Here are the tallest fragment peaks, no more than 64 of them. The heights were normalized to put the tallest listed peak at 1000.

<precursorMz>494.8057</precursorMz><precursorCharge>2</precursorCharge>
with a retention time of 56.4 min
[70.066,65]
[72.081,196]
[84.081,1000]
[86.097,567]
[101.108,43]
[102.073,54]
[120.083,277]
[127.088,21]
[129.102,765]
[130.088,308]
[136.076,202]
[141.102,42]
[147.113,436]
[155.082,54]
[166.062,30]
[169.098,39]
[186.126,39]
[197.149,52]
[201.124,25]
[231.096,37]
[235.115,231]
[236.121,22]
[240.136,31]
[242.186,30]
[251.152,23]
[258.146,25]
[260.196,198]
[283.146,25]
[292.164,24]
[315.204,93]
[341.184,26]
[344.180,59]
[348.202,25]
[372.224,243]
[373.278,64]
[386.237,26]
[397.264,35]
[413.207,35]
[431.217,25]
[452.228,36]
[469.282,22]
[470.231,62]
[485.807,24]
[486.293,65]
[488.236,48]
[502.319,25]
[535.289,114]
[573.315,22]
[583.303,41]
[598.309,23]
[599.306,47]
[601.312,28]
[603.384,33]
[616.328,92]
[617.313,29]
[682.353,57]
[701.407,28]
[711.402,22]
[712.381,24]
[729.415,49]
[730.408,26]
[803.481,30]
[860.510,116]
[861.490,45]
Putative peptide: KGSLTEILK (prob. 99%)
Elemental formula: C44H81N11O14
Theoretical neutral mass: 987.5964 Da
Mass error: +0.4 ppm
Bond coverage: 7 of 8
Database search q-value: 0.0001
Organism: Streptococcus pneumoniae
Annotated peaks:
| m/z | ion |
|---|---|
| 84.081 | immonium K-NH3 |
| 86.097 | immonium L/I |
| 101.108 | a1 |
| 129.102 | y1-H2O |
| 130.088 | y1-NH3 |
| 147.113 | y1 |
| 169.098 | b2-NH3 |
| 186.126 | b2 |
| 240.136 | int GSL-H2O |
| 242.186 | y2-H2O |
| 258.146 | int GSL |
| 260.196 | y2 |
| 344.180 | int LTE |
| 373.278 | y3 |
| 386.237 | b4 |
| 469.282 | b5-H2O |
| 485.807 | parent-H2O²⁺ |
| 486.293 | parent-NH3²⁺ |
| 502.319 | y4 |
| 598.309 | b6-H2O |
| 599.306 | b6-NH3 |
| 616.328 | b6 |
| 711.402 | b7-H2O |
| 712.381 | b7-NH3 |
| 729.415 | b7 |
| 803.481 | y7 |
| 860.510 | y8 |

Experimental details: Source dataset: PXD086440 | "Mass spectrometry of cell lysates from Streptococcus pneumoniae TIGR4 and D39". Species in the dataset: Streptococcus pneumoniae TIGR4 and Streptococcus pneumoniae D39. Sample conditions: strain: TIGR4; genotype: wild type; material: cell lysate; extract: size-exclusion fractions 4-5, >10 kDa, SDS-PAGE band. Protein digestion was performed with trypsin. Measurements were performed with Q Exactive HF as the instrument.